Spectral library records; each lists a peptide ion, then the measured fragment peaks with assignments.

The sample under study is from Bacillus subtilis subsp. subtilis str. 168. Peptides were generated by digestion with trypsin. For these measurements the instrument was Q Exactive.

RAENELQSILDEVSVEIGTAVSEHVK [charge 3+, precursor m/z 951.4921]
(1041.541, 999)
(927.491, 826) y(9)
(1169.618, 739) y(11)
(1398.689, 674) b(12)
(1355.720, 641) y(13)
(1154.619, 572) b(10)
(841.417, 555) b(7)
(928.479, 515)
(1023.530, 473)
(1040.575, 447) y(10)
(910.436, 363) b(8)-H2O
(1227.647, 341)
(229.118, 294) int. LD
(870.473, 293) y(8)
(1269.661, 285)
(713.359, 280) b(6)
(245.077, 268) int. DE
(599.316, 262) y(5)
(358.160, 258) int. LDE
(910.443, 256)
(1566.778, 250) b(14)-H2O
(383.240, 249) y(3)
(829.419, 240)
(698.385, 239) y(6)
(769.422, 220) y(7)
(1901.042, 219)
(1272.737, 218)
(201.124, 201) int. SI
(187.108, 192) int. VS
(120.081, 182)
(1213.634, 181)
(1269.641, 179) b(11)
(316.152, 177) int. EVS
(600.282, 172)
(1041.532, 162) b(9)
(929.468, 155)
(403.197, 152)
(928.450, 152) b(8)
(1268.692, 150) y(12)
(429.234, 141) int. SILD
(159.113, 141) int. VS-CO
(1023.519, 141) b(9)-H2O
(298.140, 138) int. EVS-H2O
(147.113, 137) y(1)
(431.187, 133)
(227.103, 130)
(1013.541, 130) a(9)
(284.124, 116)
(1088.616, 113)
(781.386, 112)
(219.150, 110)
(173.128, 104) int. SI-CO
(445.202, 98)
(1151.594, 97)
(1497.768, 96) b(13)
(1812.901, 95) b(16)
(357.183, 92)
(413.168, 89)
(215.139, 88)
(471.235, 87) b(4)
(130.086, 86) y(1)-NH3
(1498.742, 84)
(427.182, 81)
(558.276, 80)
Assignment confidence: 99%

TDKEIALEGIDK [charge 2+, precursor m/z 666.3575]
(129.102, 999) y(1)-H2O
(745.410, 431) y(7)
(858.495, 385) y(8)
(284.197, 368)
(987.537, 339) y(9)
(262.140, 334) y(2)
(474.220, 330) b(4)
(877.482, 290)
(1115.633, 289) y(10)
(1331.716, 287) precursor
(432.246, 250) y(4)
(224.041, 243)
(171.113, 233) int. GI
(147.113, 213) y(1)
(214.119, 211)
(806.438, 211)
(735.404, 207)
(226.119, 156)
(456.209, 150) b(4)-H2O
(1273.755, 146)
(990.570, 137)
(199.181, 128)
(244.129, 121) y(2)-H2O
(313.187, 119)
(130.087, 117) y(1)-NH3
(227.175, 111)
(561.290, 109) y(5)
(674.376, 108) y(6)
(143.118, 98) int. GI-CO
(345.178, 90) b(3)
(1103.646, 85)
(327.166, 73) b(3)-H2O
(397.280, 73)
(587.306, 67) b(5)
(1313.703, 65)
(217.083, 64) b(2)
(355.235, 63)
(920.417, 59)
(189.087, 57) a(2)
(185.129, 54) int. IA
(495.784, 53)
(658.342, 52) b(6)
(226.038, 48)
(171.077, 48)
(856.422, 46)
(439.246, 44)
(240.134, 43)
(272.171, 42)
(210.854, 40)
(129.066, 38)
(243.135, 37) int. EI
(484.276, 36)
(468.319, 36)
(239.175, 36)
(559.316, 35)
(200.176, 34)
(955.487, 33)
(175.119, 33)
(426.272, 33)
(375.224, 32) y(3)
(543.279, 32) y(5)-H2O
(607.342, 32)
(300.157, 31) int. LEG
(359.028, 30)
Assignment confidence: 99%

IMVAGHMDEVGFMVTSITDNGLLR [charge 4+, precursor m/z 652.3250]
(788.426, 999) y(7)
(120.081, 840) imm. F
(104.053, 410) imm. M
(217.137, 356) a(2)
(572.351, 353) y(5)
(1287.571, 299) b(12)
(169.134, 280)
(1140.509, 263) b(11)
(687.382, 228) y(6)
(116.071, 224)
(157.134, 202)
(245.133, 178) b(2)
(787.431, 158)
(1089.591, 156) y(10)
(603.308, 153)
(173.128, 145) int. VT-CO
(175.119, 131) y(1)
(988.537, 128) y(9)
(458.306, 123) y(4)
(1090.581, 100)
(1174.494, 99)
(771.396, 95) y(7)-NH3
(901.500, 90) y(8)
(201.124, 76) int. VT
(189.088, 66) int. TS
(858.464, 66)
(359.030, 63)
(288.203, 60) y(2)
(2513.243, 56)
(1001.518, 56)
(144.114, 55)
(271.176, 55) y(2)-NH3
(185.131, 53)
(924.452, 53)
(955.325, 49)
(177.103, 48)
(298.518, 47)
(285.158, 46) int. NGL
(304.798, 38)
Assignment confidence: 99%